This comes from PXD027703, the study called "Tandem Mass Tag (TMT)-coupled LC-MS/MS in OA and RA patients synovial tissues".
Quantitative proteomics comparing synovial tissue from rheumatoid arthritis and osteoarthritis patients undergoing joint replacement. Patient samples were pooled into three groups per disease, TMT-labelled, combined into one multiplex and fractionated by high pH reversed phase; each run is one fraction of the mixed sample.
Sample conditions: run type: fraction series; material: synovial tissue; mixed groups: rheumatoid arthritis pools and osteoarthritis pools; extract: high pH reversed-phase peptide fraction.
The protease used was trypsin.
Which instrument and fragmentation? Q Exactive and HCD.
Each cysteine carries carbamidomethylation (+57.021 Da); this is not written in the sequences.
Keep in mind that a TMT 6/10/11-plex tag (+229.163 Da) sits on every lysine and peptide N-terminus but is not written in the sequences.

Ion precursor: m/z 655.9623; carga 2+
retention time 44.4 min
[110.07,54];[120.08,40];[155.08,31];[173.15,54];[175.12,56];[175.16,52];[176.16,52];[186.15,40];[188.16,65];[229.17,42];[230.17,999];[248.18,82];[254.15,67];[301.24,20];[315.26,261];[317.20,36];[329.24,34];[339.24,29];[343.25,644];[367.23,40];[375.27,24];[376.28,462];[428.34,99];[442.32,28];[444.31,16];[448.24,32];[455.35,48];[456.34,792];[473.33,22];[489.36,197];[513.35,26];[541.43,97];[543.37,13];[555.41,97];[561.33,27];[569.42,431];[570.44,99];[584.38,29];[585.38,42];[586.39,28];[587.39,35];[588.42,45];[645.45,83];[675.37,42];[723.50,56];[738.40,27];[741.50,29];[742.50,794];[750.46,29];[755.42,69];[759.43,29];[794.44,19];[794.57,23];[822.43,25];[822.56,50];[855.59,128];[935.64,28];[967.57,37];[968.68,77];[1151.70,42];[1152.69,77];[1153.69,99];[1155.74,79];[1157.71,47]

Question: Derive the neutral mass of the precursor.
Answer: Multiplying (m/z − 1.00728) by 2 gives a neutral mass of 1309.910 Da.

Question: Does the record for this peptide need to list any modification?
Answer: No, nothing to report.

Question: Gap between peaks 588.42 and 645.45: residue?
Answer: The residue matching the gap of 57.03 is glycine (G), residue mass 57.02.

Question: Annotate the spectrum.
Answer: 155.08 is internal PG; 230.17 is intact tag; 254.15 is internal PGV; 315.26 is a1; 343.25 is b1; 367.23 is internal LPGV; 376.28 is y1; 428.34 is a2; 456.34 is b2; 489.36 is y2; 541.43 is a3; 569.42 is b3; 588.42 is y3; 645.45 is y4; 723.50 is b5; 742.50 is y5; 794.57 is a6; 822.56 is b6; 855.59 is y6; 935.64 is b7; 968.68 is y7

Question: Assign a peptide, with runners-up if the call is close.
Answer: LLLPGVIK [firm, 99%]